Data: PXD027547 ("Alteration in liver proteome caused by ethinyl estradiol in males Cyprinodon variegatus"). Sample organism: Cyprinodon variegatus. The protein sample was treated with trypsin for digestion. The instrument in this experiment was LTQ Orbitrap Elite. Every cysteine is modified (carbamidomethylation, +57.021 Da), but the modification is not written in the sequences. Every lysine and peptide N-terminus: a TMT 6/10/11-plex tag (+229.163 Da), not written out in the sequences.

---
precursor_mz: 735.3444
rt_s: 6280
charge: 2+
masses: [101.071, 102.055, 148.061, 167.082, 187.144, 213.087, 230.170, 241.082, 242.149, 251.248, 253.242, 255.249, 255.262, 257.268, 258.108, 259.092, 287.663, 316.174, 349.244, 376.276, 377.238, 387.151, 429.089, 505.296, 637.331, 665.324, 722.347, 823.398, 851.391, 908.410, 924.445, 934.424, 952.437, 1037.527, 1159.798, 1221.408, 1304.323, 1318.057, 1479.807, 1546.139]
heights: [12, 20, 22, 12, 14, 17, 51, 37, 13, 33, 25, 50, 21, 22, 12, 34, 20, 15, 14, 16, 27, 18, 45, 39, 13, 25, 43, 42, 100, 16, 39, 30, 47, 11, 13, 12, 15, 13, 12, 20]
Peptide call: FQCGETLQEE [near certain]
Molecular formula: C59[13C]4H97N14[15N]O23S
Monoisotopic mass: 1468.6707 Da
Precursor mass error: +2.4 ppm
Matched intensity: 55%
Protein: Elongation factor Ts, mitochondrial (TSFM, A0A3Q2C708)
Location: 296-305
Neutral mass: 1468.674 Da
Order not fixed by the main ion series: L7-E9
Labelled peaks: 148.061 y1, 377.238 b1, 505.296 b2, 665.324 b3, 722.347 b4, 851.391 b5, 952.437 b6, 259.092 y2-H2O, 387.151 y3-H2O, 934.424 b6-H2O, 349.244 a1, 637.331 a3, 823.398 a5, 924.445 a6, 101.071 imm(Q), 102.055 imm(E), 230.170 intact tag